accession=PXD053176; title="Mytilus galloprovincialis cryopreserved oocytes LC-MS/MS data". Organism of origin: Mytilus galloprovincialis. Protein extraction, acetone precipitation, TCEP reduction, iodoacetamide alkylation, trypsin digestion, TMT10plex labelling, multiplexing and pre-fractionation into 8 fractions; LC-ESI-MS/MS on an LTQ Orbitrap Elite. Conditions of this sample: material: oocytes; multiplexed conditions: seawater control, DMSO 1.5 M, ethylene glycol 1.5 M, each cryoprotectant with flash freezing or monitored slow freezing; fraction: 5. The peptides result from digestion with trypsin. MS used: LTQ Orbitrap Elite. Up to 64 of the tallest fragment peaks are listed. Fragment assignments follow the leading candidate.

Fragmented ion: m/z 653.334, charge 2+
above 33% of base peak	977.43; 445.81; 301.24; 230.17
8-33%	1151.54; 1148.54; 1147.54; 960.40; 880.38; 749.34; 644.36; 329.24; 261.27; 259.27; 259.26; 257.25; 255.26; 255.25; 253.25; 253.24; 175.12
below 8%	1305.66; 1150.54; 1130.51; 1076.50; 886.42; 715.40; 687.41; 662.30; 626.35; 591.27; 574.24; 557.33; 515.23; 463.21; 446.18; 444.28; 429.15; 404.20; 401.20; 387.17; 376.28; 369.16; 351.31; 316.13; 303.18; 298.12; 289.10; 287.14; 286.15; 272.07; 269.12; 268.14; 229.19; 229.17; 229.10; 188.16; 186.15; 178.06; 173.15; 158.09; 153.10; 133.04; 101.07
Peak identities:
m/z 101.07: immonium Q
m/z 133.04: immonium C(cam)
m/z 158.09: y1-NH3
m/z 175.12: y1
m/z 230.17: tag ion
m/z 269.12: SAQ-H2O internal
m/z 286.15: y2-NH3
m/z 287.14: SAQ internal
m/z 298.12: PMS-H2O internal
m/z 301.24: a1
m/z 303.18: y2
m/z 316.13: PMS internal
m/z 329.24: b1
m/z 387.17: PMSA internal
m/z 446.18: y3-NH3
m/z 463.21: y3
m/z 515.23: PMSAQ internal
m/z 557.33: b3
m/z 574.24: y4-NH3
m/z 591.27: y4
m/z 626.35: b4-H2O
m/z 644.36: b4
m/z 662.30: y5
m/z 687.41: a5
m/z 715.40: b5
m/z 749.34: y6
m/z 880.38: y7
m/z 960.40: y8-NH3
m/z 977.43: y8
m/z 1305.66: precursor
Assignment: (+229.16)-VPMSAQC(+57.02)QR 0.99
PTMs: a TMT 6/10/11-plex tag on the N-terminus and carbamidomethylation on C7 | Formula: C50[13C]4H93N16[15N]O16S2 | Calculated monoisotopic mass: 1304.6532 Da | Explained intensity: 48% | Bonds covered: 8 of 8 | Source protein: Golgi apparatus protein 1 (MGAL_10B091160, A0A8B6HJY5) | Residues: 476-484 | Precursor neutral mass: 1304.653 Da | Order taken from the database: none